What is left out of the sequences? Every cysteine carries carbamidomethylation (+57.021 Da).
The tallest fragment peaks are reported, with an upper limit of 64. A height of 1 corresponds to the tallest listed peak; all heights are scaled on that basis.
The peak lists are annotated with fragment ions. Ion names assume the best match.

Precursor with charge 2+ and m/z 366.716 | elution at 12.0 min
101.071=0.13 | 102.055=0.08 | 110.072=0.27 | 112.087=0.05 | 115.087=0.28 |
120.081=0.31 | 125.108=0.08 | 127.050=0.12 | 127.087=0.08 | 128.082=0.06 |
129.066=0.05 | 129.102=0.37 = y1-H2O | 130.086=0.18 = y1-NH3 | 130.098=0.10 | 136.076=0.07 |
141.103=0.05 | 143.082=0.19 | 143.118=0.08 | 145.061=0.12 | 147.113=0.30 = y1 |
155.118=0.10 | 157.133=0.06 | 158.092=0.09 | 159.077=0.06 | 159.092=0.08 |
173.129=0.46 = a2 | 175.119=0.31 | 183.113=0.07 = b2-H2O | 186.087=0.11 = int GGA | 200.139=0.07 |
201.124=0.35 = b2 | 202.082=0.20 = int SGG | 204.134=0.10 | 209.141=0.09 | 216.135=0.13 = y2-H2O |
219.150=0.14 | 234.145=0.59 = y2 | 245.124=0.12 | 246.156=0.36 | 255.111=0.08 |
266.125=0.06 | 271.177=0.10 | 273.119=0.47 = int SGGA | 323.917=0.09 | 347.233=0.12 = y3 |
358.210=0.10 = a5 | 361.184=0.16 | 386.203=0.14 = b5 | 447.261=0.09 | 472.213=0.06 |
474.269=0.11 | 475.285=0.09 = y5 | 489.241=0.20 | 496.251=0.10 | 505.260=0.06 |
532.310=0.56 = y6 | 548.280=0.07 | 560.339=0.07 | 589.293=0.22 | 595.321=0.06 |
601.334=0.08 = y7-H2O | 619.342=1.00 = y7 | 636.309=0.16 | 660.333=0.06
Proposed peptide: LSGGAISK
How sure: 0.99
Mods: none | Formula: C31H57N9O11 | Calculated monoisotopic mass: 731.4178 Da | Share of listed intensity explained: 49% | Cleavages seen: 6 of 7 | From protein: Uncharacterized protein (D9Q98_001857, A0A9D4TVD8) | Residues: 151-158 | Protein's organism: Chlorella vulgaris

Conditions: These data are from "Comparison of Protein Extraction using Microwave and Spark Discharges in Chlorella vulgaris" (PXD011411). The origin of the sample is Chlorella vulgaris. Pellets bead-homogenised in TRIS/NaCl/TCEP buffer with CHAPS rinse; acetone precipitation, TCEP reduction, iodoacetamide alkylation, trypsin digestion, C18 stage-tip desalting; nano-LC reversed-phase C18 245 min gradient on Q Exactive, DDA Top10 HCD, label-free. Sample conditions: material: whole cells; treatment: spark discharge; extract: pellet; time: directly processed. The sample was digested using trypsin. The instrument in this experiment was Q Exactive; ions were fragmented by HCD.